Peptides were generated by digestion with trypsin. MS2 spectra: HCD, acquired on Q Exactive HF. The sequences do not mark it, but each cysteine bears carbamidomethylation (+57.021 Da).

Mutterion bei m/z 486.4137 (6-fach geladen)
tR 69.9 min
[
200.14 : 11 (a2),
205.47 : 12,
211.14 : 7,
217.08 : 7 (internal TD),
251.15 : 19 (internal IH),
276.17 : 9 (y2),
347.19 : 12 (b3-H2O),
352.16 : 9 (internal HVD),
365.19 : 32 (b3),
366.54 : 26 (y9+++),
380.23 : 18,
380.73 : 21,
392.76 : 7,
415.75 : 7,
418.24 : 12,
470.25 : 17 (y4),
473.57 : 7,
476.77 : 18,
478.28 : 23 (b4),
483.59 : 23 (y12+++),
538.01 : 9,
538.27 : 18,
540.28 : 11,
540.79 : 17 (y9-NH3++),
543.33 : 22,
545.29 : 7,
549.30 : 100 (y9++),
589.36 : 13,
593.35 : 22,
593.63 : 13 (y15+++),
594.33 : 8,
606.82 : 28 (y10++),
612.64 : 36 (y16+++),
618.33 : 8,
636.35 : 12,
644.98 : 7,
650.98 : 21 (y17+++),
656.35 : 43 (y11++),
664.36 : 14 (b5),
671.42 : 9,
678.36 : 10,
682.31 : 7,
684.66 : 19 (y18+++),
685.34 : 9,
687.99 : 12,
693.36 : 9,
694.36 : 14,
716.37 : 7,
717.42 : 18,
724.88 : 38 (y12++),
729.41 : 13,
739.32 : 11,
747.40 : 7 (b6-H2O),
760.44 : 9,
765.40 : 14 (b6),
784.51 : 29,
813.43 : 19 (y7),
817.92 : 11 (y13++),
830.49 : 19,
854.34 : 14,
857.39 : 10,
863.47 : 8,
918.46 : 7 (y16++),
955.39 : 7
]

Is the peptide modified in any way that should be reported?
No, nothing to report.

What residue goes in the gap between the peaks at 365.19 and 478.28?
A difference of 113.09 is observed; it matches leucine or isoleucine (L/I), residue mass 113.08.

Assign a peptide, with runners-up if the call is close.
NIHLWTPTDGGSWHVDQRPFVGHTR (prob. 99%)

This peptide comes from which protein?
Glutamate-rich WD repeat-containing protein 1 (GRWD1, Q9BQ67), residues 238 to 262.

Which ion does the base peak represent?
It is y9++ at m/z 549.30: the last 9 residues (QRPFVGHTR), charge 2+.

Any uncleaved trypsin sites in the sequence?
It has none.